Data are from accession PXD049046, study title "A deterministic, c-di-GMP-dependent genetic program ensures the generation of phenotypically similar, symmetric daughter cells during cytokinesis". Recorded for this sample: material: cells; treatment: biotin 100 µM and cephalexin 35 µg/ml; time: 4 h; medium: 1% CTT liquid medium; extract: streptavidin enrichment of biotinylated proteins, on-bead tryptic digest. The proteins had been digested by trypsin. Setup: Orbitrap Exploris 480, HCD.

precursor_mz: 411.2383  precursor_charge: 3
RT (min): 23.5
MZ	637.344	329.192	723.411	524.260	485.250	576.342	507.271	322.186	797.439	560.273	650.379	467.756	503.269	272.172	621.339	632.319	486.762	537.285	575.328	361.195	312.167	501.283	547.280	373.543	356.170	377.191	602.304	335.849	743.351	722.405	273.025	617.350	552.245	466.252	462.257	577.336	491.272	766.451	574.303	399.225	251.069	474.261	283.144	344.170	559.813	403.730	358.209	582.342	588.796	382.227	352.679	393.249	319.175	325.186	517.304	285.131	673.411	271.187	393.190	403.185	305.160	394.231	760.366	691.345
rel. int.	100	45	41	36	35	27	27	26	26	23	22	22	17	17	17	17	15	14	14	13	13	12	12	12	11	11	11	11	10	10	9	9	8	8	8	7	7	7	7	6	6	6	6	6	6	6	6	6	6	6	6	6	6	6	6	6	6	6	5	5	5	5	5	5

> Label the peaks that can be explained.
329.19,y3 +PGR
466.25,y4 +H
537.29,y5 +A
650.38,y6 +L
797.44,y7 +F
399.23,y7(2+)
467.76,y8(2+) +H
503.27,y9(2+) +A
335.85,y9(3+)
559.81,y10(2+) +L
373.54,y10(3+)
582.34,b5
766.45,b7 +LA
312.17,y3-NH3
356.17,int. AHF

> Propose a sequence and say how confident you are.
LLAHFLAHPGR, near certain, 99%
Apparently also in the isolation window: GYRPQFYFR, charge 3, m/z 411.88; its peaks: y2 322.19, b3 377.19, y3 485.25, b5 602.30, y4 632.32